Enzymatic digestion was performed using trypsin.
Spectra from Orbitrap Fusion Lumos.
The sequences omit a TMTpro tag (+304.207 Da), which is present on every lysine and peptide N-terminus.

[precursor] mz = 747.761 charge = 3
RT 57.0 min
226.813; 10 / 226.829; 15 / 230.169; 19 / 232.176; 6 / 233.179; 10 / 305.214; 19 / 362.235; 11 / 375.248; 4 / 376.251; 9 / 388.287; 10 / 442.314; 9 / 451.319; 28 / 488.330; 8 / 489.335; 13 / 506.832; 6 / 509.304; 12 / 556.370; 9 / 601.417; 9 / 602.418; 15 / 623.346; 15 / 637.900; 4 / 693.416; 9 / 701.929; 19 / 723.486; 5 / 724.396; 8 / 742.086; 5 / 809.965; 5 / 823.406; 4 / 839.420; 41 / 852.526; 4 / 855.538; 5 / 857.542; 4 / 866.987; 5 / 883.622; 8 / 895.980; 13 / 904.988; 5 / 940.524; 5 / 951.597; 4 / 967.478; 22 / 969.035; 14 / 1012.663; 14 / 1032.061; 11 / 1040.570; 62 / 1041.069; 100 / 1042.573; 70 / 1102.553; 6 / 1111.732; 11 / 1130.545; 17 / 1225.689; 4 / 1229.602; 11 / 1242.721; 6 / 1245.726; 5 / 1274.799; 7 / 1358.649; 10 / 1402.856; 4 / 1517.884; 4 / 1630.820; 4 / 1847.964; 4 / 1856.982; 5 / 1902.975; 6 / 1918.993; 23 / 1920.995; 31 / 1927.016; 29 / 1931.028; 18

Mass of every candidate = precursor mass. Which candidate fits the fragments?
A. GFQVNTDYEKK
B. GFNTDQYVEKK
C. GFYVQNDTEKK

B, sequence GFNTDQYVEKK. Matching b and y ions: 12 for A, 25 for B and 12 for C.

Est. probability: 99%
Annotated peaks: 305.21 [whole tag] | 362.24 [b1] | 442.31 [y2++] | 451.32 [y1] | 506.83 [y3++] | 509.30 [b2] | 556.37 [y4++] | 623.35 [b3] | 637.90 [y5++] | 693.42 [y6-NH3++] | 701.93 [y6++] | 724.40 [b4] | 742.09 [precursor-NH3+++] | 809.97 [y8++] | 839.42 [b5] | 866.99 [y9++] | 883.62 [y2] | 895.98 [b10++] | 940.52 [y10++] | 967.48 [b6] | 1012.66 [y3] | 1102.55 [a7] | 1111.73 [y4] | 1130.55 [b7] | 1229.60 [b8] | 1274.80 [y5] | 1358.65 [b9] | 1402.86 [y6] | 1517.88 [y7]